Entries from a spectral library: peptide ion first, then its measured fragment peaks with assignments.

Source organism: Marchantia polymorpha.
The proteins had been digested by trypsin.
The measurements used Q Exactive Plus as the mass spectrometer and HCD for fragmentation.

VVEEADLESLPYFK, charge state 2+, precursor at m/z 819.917
	102.055 ... 14 immonium E
	120.081 ... 7 immonium F
	129.102 ... 7 y1-18
	130.086 ... 7 y1-17
	147.112 ... 16 y1
	171.149 ... 83 a2
	184.071 ... 6
	199.144 ... 52 b2
	201.123 ... 13 internal SL
	202.082 ... 12
	213.050 ... 6
	229.117 ... 11 internal VE
	230.076 ... 52
	241.081 ... 12
	245.077 ... 7
	249.124 ... 8
	259.089 ... 21
	261.122 ... 7 internal PY
	275.171 ... 9
	294.180 ... 17 y2
	316.113 ... 10 internal EAD
	328.186 ... 15 b3
	330.128 ... 8 internal EEA
	342.090 ... 8
	358.162 ... 8 internal VEE
	359.118 ... 36
	362.203 ... 11
	374.127 ... 13
	383.193 ... 8
	392.143 ... 10
	401.203 ... 6
	419.224 ... 35
	427.141 ... 12
	429.193 ... 13 internal VEEA
	457.233 ... 14
	471.137 ... 8
	488.160 ... 20
	528.266 ... 11 b5
	532.309 ... 20
	554.296 ... 100 y4
	601.371 ... 11
	643.287 ... 7 b6
	667.380 ... 9 y5
	679.374 ... 30
	754.412 ... 21 y6
	849.383 ... 16
	865.453 ... 13
	883.455 ... 26 y7
	922.476 ... 35
	928.520 ... 6
	948.451 ... 11
	996.538 ... 19 y8
	999.567 ... 12
	1019.486 ... 11
	1037.501 ... 39
	1111.563 ... 27 y9
	1112.639 ... 11
	1133.531 ... 12
	1150.585 ... 26
	1182.605 ... 25
	1279.622 ... 14
	1311.642 ... 22 y11
	1408.651 ... 6
	1440.685 ... 32 y12
Chance of being right: 99%

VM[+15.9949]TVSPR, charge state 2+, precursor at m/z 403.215
	115.087 ... 4
	129.102 ... 18
	130.086 ... 4
	136.075 ... 14
	143.117 ... 4
	147.113 ... 7
	152.070 ... 14
	155.117 ... 12
	157.097 ... 9
	159.076 ... 6
	159.112 ... 6
	166.072 ... 3
	166.086 ... 69
	169.096 ... 4
	169.133 ... 3
	171.112 ... 3
	175.119 ... 16 y1
	183.112 ... 8 b2-64
	185.092 ... 7
	201.123 ... 9
	203.101 ... 3
	230.085 ... 9
	244.165 ... 4
	247.110 ... 20 b2
	250.146 ... 5
	255.144 ... 6 y2-17
	271.158 ... 8 y5-18^2
	272.172 ... 10 y2
	274.187 ... 22
	312.676 ... 5
	321.681 ... 5 y6-64^2
	327.165 ... 4
	330.147 ... 4 b3-18
	338.687 ... 4
	342.176 ... 6 y3-17
	344.675 ... 17 y6-18^2
	348.157 ... 4 b3
	349.164 ... 8
	353.682 ... 6 y6^2
	359.202 ... 21 y3
	362.209 ... 11
	370.709 ... 5
	371.216 ... 25 precursor-64^2
	372.138 ... 4
	372.627 ... 12
	381.141 ... 6
	389.215 ... 3
	398.238 ... 6
	458.272 ... 21 y4
	499.285 ... 8
	515.289 ... 4
	541.308 ... 9 y5-18
	559.318 ... 100 y5
	569.302 ... 6
	576.294 ... 5
	579.309 ... 4
	602.291 ... 3
	634.316 ... 4
	642.359 ... 14 y6-64
	670.351 ... 3
	688.339 ... 8 y6-18
	706.351 ... 17 y6
	715.335 ... 25
	795.470 ... 3
Chance of being right: 99%